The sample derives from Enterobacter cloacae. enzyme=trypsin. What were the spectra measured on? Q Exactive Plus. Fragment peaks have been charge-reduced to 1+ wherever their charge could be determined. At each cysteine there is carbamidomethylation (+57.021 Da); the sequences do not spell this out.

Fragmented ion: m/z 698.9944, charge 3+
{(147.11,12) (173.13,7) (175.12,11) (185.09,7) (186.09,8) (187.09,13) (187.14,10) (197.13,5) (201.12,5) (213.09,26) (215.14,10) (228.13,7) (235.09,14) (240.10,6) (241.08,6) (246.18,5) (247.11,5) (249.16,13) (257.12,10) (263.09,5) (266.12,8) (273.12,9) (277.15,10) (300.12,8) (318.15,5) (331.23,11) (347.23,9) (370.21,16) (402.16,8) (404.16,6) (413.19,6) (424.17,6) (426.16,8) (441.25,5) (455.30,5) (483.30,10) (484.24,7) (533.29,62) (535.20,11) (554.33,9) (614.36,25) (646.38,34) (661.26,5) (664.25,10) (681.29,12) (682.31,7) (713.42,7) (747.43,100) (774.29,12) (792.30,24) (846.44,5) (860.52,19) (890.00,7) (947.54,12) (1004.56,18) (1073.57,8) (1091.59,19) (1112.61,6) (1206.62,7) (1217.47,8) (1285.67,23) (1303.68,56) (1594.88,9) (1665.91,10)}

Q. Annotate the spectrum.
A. 147.11 y(1) +K, 246.18 y(2) +V, 347.23 y(3) +T, 533.29 y(5) +GE, 646.38 y(6) +L, 747.43 y(7) +T, 860.52 y(8) +I, 947.54 y(9) +S, 1004.56 y(10) +G, 1091.59 y(11) +S, 1206.62 y(12) +D, 1303.68 y(13) +P, 263.09 b(2) +MM, 535.20 b(5) +SGQ, 664.25 b(6) +E, 792.30 b(7) +Q, 1073.57 y(11)-H2O, 1285.67 y(13)-H2O, 774.29 b(7)-H2O, 1217.47 b(12)-H2O, 235.09 a(2), 173.13 int. SI-CO, 185.09 int. PD-CO, 186.09 int. GQ, 187.14 int. IT-CO, 197.13 int. IT-H2O, 201.12 int. SI, 213.09 int. PD, 215.14 int. IT, 273.12 int. SGQ, 300.12 int. PDS, 402.16 int. SGQE, 404.16 int. MSGQ

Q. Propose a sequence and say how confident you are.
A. MMSGQEQPDSGSITLGETVK
How sure: near certain
Also possible: none close

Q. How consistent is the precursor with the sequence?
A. The m/z calculates to 698.9943, so the error is +0.2 ppm.